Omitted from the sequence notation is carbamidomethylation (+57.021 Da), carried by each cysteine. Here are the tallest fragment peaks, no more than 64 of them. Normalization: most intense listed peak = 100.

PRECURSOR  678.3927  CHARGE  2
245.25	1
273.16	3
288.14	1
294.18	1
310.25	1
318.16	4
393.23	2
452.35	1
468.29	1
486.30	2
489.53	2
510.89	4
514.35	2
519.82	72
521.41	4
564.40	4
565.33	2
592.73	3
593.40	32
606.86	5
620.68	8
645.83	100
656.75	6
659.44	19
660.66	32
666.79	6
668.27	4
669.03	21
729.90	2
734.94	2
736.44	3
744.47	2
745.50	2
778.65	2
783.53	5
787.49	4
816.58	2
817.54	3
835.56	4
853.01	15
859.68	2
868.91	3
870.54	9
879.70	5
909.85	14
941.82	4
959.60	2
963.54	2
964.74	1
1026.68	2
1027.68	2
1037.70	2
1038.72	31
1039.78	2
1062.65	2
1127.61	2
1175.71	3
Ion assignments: {"y3 +VIR(+6.02)": 393.23, "y4 +Q": 521.41, "y5 +V": 620.68, "y6 +Y": 783.53, "y7 +S": 870.54, "y9 +PA": 1038.72, "y9^2+": 519.82, "y10^2+ +F": 593.40, "b3 +GLF": 318.16, "b5 +PA": 486.30, "b7 +SY": 736.44, "b8 +V": 835.56, "b9 +Q": 963.54, "b10 +V": 1062.65, "b11 +I": 1175.71, "y9-H2O^2+": 510.89, "b8-H2O": 817.54, "y9 isotope": 1039.78}
Sequence: GLFPASYVQVIR(+6.02)
Certainty: 0.99
Mods: a heavy SILAC label on R12 | Formula: C58[13C]6H100N16O16 | Mass error: +0.3 ppm | Intensity explained: 40% | Protein match: Sorting nexin-18 (SNX18, Q96RF0) | Species: Homo sapiens | Order taken from the database: G1-L2, P4-A5

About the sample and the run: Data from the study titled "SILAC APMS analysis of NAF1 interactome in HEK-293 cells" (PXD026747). The sample comes from Homo sapiens. Conditions of this sample: strain: Flp-In T-REx 293; material: cells; time: 3 h induction. Digestion was done with trypsin. For these measurements the instrument was LTQ Orbitrap Elite. Low-resolution MS/MS; allow 0.5 m/z on fragment masses.